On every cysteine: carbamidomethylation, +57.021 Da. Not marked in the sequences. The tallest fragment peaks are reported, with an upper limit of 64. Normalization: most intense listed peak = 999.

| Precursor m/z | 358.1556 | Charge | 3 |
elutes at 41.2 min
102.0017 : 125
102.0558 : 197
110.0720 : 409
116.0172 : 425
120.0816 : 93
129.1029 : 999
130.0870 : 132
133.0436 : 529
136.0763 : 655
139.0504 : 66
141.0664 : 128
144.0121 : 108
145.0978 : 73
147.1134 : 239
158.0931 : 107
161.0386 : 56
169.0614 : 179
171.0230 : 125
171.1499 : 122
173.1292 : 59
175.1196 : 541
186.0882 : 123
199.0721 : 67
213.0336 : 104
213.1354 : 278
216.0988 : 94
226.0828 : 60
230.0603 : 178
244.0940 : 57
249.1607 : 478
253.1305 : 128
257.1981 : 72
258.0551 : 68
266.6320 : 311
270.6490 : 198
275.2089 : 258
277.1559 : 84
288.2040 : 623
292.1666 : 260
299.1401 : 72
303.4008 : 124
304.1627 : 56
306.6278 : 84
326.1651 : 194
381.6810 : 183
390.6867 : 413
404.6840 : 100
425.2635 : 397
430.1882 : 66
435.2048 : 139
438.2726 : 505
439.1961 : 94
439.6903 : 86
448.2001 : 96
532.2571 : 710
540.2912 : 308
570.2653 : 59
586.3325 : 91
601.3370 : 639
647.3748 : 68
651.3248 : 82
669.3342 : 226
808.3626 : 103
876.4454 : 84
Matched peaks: y1 +R = 175.1196, y2 +L = 288.2040, y3 +H = 425.2635, y3++ = 213.1354, y4 +D = 540.2912, y4++ = 270.6490, y5 +E = 669.3342, y1-NH3 = 158.0931, y5-H2O = 651.3248, y5-H2O++ = 326.1651, y6-H2O++ = 390.6867, y7-NH3++ = 448.2001, b2-NH3 = 258.0551, a1 = 133.0436, imm E = 102.0558, imm H = 110.0720
Best hit: CNEEDHLR (prob. 99%)
Mods: only the fixed ones
Mass error: +4.3 ppm
Cleavages seen: 5 of 7
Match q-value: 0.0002
Peptide ends: one end was not made by the enzyme
Residues whose order the peaks leave open: C1-E3

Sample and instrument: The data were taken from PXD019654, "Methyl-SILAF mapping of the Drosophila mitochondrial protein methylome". Species sampled: Drosophila melanogaster. Proteins were subjected to digestion with trypsin. These are HCD spectra.